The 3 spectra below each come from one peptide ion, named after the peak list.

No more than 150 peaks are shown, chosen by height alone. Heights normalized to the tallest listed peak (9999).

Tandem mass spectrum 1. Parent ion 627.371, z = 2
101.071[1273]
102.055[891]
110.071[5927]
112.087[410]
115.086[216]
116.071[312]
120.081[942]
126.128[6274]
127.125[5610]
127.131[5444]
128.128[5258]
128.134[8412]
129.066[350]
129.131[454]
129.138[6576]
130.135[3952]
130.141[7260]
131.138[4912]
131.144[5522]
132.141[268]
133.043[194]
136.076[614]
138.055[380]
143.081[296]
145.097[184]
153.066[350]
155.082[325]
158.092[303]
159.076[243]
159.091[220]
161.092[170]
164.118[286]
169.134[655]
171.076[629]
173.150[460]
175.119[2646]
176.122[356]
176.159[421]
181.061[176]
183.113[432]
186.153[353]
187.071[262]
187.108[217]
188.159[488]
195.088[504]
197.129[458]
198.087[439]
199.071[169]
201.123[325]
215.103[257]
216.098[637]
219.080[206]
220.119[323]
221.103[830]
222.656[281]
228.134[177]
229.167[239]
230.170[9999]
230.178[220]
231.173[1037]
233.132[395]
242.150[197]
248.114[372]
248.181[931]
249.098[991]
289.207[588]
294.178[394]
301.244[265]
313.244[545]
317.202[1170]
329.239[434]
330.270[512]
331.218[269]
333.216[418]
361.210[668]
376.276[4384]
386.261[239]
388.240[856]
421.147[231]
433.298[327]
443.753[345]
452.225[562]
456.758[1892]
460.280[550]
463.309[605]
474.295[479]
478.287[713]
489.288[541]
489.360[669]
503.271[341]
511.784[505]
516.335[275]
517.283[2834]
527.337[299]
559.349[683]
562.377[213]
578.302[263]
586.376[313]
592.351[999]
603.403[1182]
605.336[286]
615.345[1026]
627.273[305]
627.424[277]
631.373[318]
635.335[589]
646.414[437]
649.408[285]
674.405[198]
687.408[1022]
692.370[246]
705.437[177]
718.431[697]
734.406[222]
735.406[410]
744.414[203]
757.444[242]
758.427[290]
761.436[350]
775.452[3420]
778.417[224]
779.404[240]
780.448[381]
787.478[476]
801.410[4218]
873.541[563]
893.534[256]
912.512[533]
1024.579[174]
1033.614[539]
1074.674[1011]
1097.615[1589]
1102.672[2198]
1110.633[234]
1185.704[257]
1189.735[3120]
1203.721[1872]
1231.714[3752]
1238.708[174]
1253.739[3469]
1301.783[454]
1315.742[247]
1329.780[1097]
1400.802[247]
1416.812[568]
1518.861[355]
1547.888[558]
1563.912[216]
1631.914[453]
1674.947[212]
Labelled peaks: 376.276: y1 +K(+229.16), 562.377: y3 +SV, 649.408: y4 +S, 780.448: y5 +M, 893.534: y6 +L, 361.210: b1 +(+229.16)-M, 474.295: b2 +L, 605.336: b3 +M, 692.370: b4 +S, 779.404: b5 +S, 333.216: a1, 1253.739: precursor, 230.170: whole tag, 126.128: reporter, 127.125: reporter, 127.131: reporter, 128.128: reporter, 128.134: reporter, 129.131: reporter, 129.138: reporter, 130.135: reporter, 130.141: reporter, 131.138: reporter, 131.144: reporter, 132.141: reporter M+1, 231.173: whole tag M+1
Best candidate: (+229.16)-MLMSSVK(+229.16)
Confidence: highly likely
Next best: none
Calculated mass: 1252.7289 Da

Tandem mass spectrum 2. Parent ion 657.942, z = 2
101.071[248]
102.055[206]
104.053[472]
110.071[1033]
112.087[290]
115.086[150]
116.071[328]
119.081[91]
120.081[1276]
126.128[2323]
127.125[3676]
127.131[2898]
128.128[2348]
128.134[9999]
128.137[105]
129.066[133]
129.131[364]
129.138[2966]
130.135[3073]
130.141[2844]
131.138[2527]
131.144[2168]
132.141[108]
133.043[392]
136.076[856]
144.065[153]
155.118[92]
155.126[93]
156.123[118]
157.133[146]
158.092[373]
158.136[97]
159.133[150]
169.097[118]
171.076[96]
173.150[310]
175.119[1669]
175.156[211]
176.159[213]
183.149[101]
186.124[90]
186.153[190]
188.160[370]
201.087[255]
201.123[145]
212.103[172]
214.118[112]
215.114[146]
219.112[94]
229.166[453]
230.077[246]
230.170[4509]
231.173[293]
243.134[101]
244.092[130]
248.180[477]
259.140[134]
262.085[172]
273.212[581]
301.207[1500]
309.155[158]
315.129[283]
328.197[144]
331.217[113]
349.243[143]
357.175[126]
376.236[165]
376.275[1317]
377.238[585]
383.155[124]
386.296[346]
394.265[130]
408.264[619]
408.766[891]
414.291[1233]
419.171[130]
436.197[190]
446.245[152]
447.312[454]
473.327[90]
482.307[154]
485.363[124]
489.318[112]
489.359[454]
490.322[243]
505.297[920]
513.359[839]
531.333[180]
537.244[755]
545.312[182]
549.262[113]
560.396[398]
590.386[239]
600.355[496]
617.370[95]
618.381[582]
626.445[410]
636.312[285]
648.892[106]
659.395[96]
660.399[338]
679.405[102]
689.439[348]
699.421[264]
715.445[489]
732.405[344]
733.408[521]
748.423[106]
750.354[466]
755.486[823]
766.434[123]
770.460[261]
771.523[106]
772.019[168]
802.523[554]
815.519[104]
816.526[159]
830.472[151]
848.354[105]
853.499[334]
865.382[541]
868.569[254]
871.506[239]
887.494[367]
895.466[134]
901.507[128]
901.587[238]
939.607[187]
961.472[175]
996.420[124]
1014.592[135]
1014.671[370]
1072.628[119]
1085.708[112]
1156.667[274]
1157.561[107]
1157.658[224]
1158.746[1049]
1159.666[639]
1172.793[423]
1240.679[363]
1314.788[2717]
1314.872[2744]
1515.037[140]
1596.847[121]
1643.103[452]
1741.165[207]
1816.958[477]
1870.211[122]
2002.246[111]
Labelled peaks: 376.275: y1 +K(+229.16), 447.312: y2 +A, 560.396: y3 +L, 689.439: y4 +E, 802.523: y5 +L, 901.587: y6 +V, 1014.671: y7 +L, 301.207: b1 +(+229.16)-A, 414.291: b2 +L, 513.359: b3 +V, 626.445: b4 +L, 755.486: b5 +E, 868.569: b6 +L, 939.607: b7 +A, 273.212: a1, 386.296: a2, 485.363: a3, 1314.872: precursor, 102.055: immonium E, 230.170: whole tag, 126.128: reporter, 127.125: reporter, 127.131: reporter, 128.128: reporter, 128.134: reporter, 128.137: reporter, 129.131: reporter, 129.138: reporter, 130.135: reporter, 130.141: reporter, 131.138: reporter, 131.144: reporter, 132.141: reporter M+1, 231.173: whole tag M+1
Best candidate: (+229.16)-ALVLELAK(+229.16)
Confidence: almost certain
Next best: none
Calculated mass: 1313.8688 Da

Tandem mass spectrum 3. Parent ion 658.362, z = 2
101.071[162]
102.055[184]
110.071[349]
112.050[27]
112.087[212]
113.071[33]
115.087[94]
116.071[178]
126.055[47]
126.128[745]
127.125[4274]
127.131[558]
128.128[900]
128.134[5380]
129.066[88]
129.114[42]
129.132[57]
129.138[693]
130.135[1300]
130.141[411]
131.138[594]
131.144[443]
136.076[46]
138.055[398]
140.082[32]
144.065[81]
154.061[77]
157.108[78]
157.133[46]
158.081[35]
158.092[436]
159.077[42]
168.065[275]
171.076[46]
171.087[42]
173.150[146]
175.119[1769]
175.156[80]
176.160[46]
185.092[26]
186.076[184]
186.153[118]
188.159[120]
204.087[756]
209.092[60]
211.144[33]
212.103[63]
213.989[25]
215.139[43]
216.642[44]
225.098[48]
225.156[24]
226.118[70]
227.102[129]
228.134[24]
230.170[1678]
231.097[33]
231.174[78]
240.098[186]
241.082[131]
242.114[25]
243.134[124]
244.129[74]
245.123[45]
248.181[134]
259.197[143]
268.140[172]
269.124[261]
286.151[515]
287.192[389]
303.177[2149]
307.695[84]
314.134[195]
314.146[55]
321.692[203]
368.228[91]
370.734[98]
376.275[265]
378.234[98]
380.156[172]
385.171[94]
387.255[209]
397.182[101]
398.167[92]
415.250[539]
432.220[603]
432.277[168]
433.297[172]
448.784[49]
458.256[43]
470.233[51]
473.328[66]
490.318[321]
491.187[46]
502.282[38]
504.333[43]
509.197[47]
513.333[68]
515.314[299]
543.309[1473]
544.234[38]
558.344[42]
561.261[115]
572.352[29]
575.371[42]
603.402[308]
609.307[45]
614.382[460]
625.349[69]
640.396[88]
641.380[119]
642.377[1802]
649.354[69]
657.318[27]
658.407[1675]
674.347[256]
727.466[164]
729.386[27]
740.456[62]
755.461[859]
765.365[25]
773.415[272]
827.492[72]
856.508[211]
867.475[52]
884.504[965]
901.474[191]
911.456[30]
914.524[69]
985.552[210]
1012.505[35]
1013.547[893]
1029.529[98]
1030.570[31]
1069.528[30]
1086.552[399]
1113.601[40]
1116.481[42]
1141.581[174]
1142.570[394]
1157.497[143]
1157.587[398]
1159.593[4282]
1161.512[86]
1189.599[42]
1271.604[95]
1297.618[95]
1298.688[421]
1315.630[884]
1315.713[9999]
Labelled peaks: 175.119: y1 +R, 303.177: y2 +Q, 432.220: y3 +E, 561.261: y4 +E, 674.347: y5 +I, 773.415: y6 +V, 901.474: y7 +Q, 1029.529: y8 +Q, 287.192: b1 +(+229.16)-G, 415.250: b2 +Q, 543.309: b3 +Q, 642.377: b4 +V, 755.461: b5 +I, 884.504: b6 +E, 1013.547: b7 +E, 157.108: y1-18, 158.092: y1-17, 286.151: y2-17, 544.234: y4-17, 1012.505: y8-17, 625.349: b4-17, 867.475: b6-17, 259.197: a1, 387.255: a2, 515.314: a3, 614.382: a4, 727.466: a5, 856.508: a6, 985.552: a7, 649.354: precursor-18(2+), 1315.713: precursor, 101.071: immonium Q, 102.055: immonium E, 112.087: immonium R-17, 129.114: immonium R, 230.170: whole tag, 126.128: reporter, 127.125: reporter, 127.131: reporter, 128.128: reporter, 128.134: reporter, 129.132: reporter, 129.138: reporter, 130.135: reporter, 130.141: reporter, 131.138: reporter, 131.144: reporter, 231.174: whole tag M+1
Best candidate: (+229.16)-GQQVIEEQR
Confidence: almost certain
Next best: none
Calculated mass: 1314.7095 Da

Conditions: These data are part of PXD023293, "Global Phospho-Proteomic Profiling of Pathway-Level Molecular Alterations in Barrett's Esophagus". The sample is from Homo sapiens. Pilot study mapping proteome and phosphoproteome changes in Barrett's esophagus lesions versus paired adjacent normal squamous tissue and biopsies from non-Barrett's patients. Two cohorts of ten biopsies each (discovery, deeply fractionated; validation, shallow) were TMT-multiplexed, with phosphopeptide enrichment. Proteins were proteolysed with trypsin. Mass spectrometer used: Q Exactive HF-X. Fragments with a clear isotope pattern were recalculated as singly charged ions.